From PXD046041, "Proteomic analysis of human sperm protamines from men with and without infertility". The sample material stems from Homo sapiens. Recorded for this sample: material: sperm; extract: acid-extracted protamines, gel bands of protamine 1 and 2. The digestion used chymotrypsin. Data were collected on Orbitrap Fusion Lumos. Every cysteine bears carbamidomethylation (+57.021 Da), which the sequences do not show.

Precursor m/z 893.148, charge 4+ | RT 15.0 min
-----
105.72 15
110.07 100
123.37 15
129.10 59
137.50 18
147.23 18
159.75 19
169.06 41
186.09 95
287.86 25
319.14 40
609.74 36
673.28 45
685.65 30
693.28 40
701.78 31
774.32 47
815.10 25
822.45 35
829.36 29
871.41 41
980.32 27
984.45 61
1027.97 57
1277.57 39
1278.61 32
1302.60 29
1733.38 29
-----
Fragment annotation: 110.07 immonium H; 186.09 b2; 984.45 y16^2; 1027.97 y17^2; 774.32 b7; 673.28 b12^2; 871.41 y14^2; 169.06 b2-17; 319.14 y2; 693.28 b13-17^2; 1277.57 y10; 701.78 b13^2; 685.65 y17^3; 829.36 y7
Best hit: GQEQGHHGQEEQGLSPEHVEVYERTHGQSHY, fairly confident, 90%
PTMs: none
Explained intensity: 65%
Cleavages seen: 10 of 30
Peptide ends: one end was not made by the enzyme
Stretches of unproven order: G1-Q2, E3-H7, G8-Q12, P16-E17, H18-V21, Y22-R24, T25-S29, H30-Y31